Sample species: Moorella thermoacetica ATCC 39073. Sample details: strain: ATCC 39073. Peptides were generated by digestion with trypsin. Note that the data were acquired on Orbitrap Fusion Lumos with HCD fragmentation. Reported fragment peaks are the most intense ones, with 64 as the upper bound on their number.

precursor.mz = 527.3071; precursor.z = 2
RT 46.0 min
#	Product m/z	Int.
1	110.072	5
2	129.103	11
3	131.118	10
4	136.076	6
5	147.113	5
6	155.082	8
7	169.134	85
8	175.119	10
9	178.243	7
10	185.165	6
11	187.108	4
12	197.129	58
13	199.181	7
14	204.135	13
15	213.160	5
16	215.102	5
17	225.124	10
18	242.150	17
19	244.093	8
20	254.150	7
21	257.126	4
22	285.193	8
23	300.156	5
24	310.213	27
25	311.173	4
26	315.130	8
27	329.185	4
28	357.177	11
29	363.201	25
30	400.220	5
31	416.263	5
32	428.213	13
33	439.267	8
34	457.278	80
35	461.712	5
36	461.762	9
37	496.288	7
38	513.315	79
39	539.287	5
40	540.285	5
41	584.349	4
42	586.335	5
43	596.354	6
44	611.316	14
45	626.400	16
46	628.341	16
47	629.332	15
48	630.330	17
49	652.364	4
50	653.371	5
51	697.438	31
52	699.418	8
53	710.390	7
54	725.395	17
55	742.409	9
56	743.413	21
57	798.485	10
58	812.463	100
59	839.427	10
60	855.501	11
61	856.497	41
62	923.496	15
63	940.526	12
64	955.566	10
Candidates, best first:
- IQDALPLAGR, 99%
Mods: none
Error: +1.7 ppm
Bonds covered: 7 of 9
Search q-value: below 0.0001
Source protein: Cyclophilin TM1367-like domain-containing protein (Moth_1586, Q2RI47)
Protein positions: 26-35
Neutral mass: 1052.600 Da
Peak labels:
812.463	y8
513.315	y5
697.438	y7
242.150	b2
626.400	y6
923.496	y9-NH3
428.213	b4
940.526	y9
357.177	b3
175.119	y1
225.124	b2-NH3
461.762	y9-H2O++
315.130	int. QDA
496.288	y5-NH3
416.263	y4
400.220	a4
300.156	int. DAL
329.185	a3
Another precursor seems to contribute: VRPEEVEVGQAIVIKPGER (4+, m/z 527.05): y5 586.335, b5 611.316, y6 699.418, y7 798.485, b7 839.427